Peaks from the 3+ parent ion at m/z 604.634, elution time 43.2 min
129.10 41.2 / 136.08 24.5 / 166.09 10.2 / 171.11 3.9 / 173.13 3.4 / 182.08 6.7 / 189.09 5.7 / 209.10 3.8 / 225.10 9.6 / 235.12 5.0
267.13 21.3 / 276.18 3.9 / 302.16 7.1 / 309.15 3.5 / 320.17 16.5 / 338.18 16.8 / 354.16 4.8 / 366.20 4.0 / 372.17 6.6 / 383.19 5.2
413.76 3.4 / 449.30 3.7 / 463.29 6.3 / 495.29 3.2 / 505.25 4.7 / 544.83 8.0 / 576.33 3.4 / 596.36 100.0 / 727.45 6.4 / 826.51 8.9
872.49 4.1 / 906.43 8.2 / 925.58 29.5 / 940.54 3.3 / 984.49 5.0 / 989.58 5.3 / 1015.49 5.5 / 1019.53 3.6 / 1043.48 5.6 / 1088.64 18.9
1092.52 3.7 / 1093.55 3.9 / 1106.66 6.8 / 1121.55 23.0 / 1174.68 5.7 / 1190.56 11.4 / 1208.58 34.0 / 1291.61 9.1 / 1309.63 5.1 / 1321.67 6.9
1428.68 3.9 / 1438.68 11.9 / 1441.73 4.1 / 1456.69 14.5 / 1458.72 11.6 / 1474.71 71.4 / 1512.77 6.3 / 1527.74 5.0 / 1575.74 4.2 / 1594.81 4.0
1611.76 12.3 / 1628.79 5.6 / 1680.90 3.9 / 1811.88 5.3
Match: ISHPGLDNSRPFHSTF (fairly confident)
Mods: none | Theoretical neutral mass: 1810.8751 Da | Bond coverage: 7 of 15 | Protein match: A-kinase anchor protein 13 (AKAP13, Q12802) | Organism: Homo sapiens
Fragment annotation:
* 166.09 = y1
* 267.13 = y2
* 1092.52 = y9
* 1474.71 = y13
* 1611.76 = y14
* 338.18 = b3
* 1321.67 = b12
* 1458.72 = b13
* 1456.69 = y13-H2O
* 320.17 = b3-H2O
* 1527.74 = b14-H2O
* 1628.79 = b15-H2O
* 173.13 = a2
* 1811.88 = precursor
* 354.16 = int(FHS-H2O)
* 372.17 = int(FHS)
* 383.19 = int(PGLD)

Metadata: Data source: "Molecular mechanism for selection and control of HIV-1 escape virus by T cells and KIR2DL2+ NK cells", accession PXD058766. Species in the dataset: Homo sapiens and Human immunodeficiency virus 1. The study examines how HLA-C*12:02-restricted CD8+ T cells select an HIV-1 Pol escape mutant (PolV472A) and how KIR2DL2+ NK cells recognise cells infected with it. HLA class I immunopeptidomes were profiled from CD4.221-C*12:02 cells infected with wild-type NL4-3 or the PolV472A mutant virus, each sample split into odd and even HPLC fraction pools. Recorded for this sample: strain: CD4.221-C*12:02; material: B lymphoblastoid cells; treatment: HIV-1 NL4-3 PolV472A infection; genotype: virus Pol V472A mutant; time: 3 days post infection; extract: HLA class I peptides (W6/32 immunoprecipitation); fraction: odd fraction pool. Digestion enzyme: none used. Instrument for these spectra: Q Exactive HF.